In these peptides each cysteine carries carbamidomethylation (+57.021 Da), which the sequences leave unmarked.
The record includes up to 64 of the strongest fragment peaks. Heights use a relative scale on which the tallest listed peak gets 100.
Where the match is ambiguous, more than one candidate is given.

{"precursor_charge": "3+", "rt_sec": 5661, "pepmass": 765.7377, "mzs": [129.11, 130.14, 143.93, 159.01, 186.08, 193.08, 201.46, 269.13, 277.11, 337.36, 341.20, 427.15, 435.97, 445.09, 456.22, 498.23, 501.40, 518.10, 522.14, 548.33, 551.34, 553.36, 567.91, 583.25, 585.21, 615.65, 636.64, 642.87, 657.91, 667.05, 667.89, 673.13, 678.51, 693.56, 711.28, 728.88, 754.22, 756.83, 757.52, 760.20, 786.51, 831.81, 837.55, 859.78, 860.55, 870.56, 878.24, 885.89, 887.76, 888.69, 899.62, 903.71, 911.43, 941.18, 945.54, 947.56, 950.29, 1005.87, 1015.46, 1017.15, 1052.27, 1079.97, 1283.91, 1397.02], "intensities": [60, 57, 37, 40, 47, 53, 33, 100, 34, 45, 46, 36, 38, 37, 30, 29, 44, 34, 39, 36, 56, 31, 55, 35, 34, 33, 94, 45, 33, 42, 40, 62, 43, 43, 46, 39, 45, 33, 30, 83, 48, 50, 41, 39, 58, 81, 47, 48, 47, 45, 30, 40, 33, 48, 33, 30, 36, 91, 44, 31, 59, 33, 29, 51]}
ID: HMQIIYLINWLHLEEQSK
Confidence in the match: highly likely
Molecular formula: C106H163N27O28S; Monoisotopic mass: 2294.1882 Da; Share of listed intensity explained: 21%; Bonds covered: 8 of 17; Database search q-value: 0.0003; Precursor neutral mass: 2294.191 Da
Fragment annotation:
269.13 b2
760.20 p-H2O^3
870.56 y7
1397.02 y11
786.51 b6
159.01 immonium W
950.29 y15^2
585.21 y9^2
1079.97 y17^2
899.62 b7
498.23 y12-H2O^3 or b8-H2O^2
1283.91 y10

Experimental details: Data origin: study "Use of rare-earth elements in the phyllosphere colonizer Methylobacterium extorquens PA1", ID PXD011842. Source organism: Methylorubrum extorquens PA1. Sample conditions: strain: PA1; material: bacterial cells. Proteins were cut into peptides with trypsin. Spectra were acquired by HCD fragmentation; the instrument was Orbitrap Fusion. Fragment masses are of low resolution, good to about 0.5 m/z.